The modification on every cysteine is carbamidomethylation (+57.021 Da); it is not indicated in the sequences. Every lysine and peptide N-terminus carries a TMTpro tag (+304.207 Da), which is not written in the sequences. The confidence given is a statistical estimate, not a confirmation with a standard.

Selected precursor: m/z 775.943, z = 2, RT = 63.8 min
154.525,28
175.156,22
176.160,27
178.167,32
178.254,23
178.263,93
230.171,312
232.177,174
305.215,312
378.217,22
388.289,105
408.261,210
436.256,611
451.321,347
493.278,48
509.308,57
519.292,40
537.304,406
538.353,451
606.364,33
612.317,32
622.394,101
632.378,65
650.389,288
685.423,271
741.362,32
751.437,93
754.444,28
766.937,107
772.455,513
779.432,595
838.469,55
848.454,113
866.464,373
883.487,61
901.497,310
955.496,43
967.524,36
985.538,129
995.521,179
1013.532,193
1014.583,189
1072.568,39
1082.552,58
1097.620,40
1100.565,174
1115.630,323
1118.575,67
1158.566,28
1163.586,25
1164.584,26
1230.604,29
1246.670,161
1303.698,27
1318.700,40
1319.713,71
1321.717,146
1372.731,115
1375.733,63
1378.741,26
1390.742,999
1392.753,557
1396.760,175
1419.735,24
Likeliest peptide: MTLESFSK 0.99
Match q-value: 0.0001 | Neutral mass: 1549.871 Da | Order taken from the database: none
Peaks accounted for:
305.215,cleaved tag
378.217,y4-NH3²⁺
408.261,a1
436.256,b1
451.321,y1
509.308,a2
519.292,b2-H2O
537.304,b2
538.353,y2
622.394,a3
632.378,b3-H2O
650.389,b3
685.423,y3
751.437,a4
754.444,y4-H2O
766.937,precursor-H2O²⁺
772.455,y4
779.432,b4
838.469,a5
848.454,b5-H2O
866.464,b5
883.487,y5-H2O
901.497,y5
985.538,a6
995.521,b6-H2O
1013.532,b6
1014.583,y6
1072.568,a7
1082.552,b7-H2O
1097.620,y7-H2O
1100.565,b7
1115.630,y7

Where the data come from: This one is from Mus musculus. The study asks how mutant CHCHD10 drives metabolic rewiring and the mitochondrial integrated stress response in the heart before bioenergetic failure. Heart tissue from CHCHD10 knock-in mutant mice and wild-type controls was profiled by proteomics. Experimental condition: material: heart. Peptides were produced with trypsin as the protease. Spectra from Orbitrap Fusion Lumos, fragmentation method HCD.